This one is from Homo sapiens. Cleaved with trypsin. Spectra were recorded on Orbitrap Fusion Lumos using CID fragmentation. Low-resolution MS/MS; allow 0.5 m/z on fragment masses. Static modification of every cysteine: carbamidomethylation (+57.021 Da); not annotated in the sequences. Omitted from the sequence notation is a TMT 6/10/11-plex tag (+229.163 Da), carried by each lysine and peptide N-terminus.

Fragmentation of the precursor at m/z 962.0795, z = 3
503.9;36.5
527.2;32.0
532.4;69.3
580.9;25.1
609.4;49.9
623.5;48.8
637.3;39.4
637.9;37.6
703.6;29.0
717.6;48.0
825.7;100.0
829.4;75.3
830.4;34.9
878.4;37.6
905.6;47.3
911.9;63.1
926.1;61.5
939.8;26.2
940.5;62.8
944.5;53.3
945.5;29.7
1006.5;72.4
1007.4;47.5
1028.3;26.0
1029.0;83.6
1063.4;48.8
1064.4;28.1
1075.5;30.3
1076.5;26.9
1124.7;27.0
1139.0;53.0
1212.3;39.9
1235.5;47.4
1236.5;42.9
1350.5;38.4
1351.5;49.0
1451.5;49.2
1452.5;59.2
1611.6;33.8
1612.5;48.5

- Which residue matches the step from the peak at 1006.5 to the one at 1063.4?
  Subtraction gives 56.9, which matches the residue mass of glycine (G) (57.0).

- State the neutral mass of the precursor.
  2883.217 Da, where the mass equals 3 times (m/z − 1.00728).

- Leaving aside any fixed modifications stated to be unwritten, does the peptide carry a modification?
  No modifications to list.

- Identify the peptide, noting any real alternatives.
  CHMGYQGPLCTDCMDGYFSSLR, high

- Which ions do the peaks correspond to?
  503.9 b6(2+); 527.2 b2; 532.4 b7(2+); 580.9 b8(2+); 609.4 y5; 637.3 b9(2+); 825.7 b12(2+); 829.4 y7; 830.4 y7 isotope; 878.4 b5; 905.6 b13(2+); 939.8 y16(2+); 944.5 y8; 945.5 y8 isotope; 1006.5 b6; 1007.4 b6 isotope; 1028.3 b15(2+); 1063.4 b7; 1064.4 b7 isotope; 1075.5 y9; 1212.3 b18(2+); 1235.5 y10; 1236.5 y10 isotope; 1350.5 y11; 1451.5 y12; 1611.6 y13

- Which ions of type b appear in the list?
  b2, b5, b6, b7, b8, b9, b12, b13, b15 and b18.